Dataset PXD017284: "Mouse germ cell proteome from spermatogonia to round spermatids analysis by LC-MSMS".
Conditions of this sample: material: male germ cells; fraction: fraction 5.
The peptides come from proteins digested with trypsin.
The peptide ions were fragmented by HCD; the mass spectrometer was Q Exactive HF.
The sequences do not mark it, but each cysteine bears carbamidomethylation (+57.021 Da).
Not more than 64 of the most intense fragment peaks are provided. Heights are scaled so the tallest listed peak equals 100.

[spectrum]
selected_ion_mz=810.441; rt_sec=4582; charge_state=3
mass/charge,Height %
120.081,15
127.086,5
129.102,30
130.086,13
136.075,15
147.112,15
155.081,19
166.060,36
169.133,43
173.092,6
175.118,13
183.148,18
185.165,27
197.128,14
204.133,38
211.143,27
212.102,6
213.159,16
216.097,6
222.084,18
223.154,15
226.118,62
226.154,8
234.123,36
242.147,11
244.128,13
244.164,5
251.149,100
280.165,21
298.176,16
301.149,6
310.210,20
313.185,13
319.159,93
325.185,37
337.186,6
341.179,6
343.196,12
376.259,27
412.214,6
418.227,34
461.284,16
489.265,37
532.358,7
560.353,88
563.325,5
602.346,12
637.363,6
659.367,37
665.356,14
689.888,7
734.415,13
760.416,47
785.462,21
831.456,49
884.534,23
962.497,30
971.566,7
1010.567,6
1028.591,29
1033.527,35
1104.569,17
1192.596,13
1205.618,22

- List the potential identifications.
  IHPLVPQVSGPVTAAMATGLAVN[Deamidated]GK
Chance of being right: 99%
Other candidates: n/a

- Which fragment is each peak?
  * 127.086 = int. GP-CO
* 129.102 = y1-H2O
* 130.086 = y1-NH3
* 147.112 = y1
* 155.081 = int. GP
* 169.133 = int. VP-CO
* 173.092 = int. TA
* 183.148 = int. PL-CO
* 185.165 = int. LV-CO
* 197.128 = int. VP
* 204.133 = y2
* 211.143 = int. PL
* 213.159 = int. LV
* 223.154 = a2
* 226.118 = int. PQ
* 242.147 = int. GLA
* 244.128 = int. VSG
* 251.149 = b2
* 280.165 = int. PVT-H2O
* 298.176 = int. PVT
* 301.149 = y3-H2O
* 310.210 = int. PLV
* 319.159 = y3
* 325.185 = int. VPQ
* 341.179 = int. VSGP
* 343.196 = int. VTAA
* 412.214 = int. PQVS
* 418.227 = y4
* 461.284 = b4
* 489.265 = y5
* 532.358 = a5
* 560.353 = b5
* 563.325 = b11++
* 602.346 = y6
* 659.367 = y7
* 689.888 = b14-H2O++
* 734.415 = b15++
* 760.416 = y8
* 785.462 = b7
* 831.456 = y9
* 884.534 = b8
* 962.497 = y10
* 971.566 = b9
* 1010.567 = b10-H2O
* 1028.591 = b10
* 1033.527 = y11
* 1104.569 = y12
* 1205.618 = y13

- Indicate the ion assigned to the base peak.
  Assignment for m/z 251.149: b2, i.e. the first 2 residues (IH), charge 1+.

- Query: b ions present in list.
  b2, b4, b5, b7, b8, b9, b10, b11 and b15.

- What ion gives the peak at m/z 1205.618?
  m/z 1205.618 is identified as y13, representing the last 13 residues (TAAMATGLAVNGK), charge 1+.

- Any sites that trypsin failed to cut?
  No.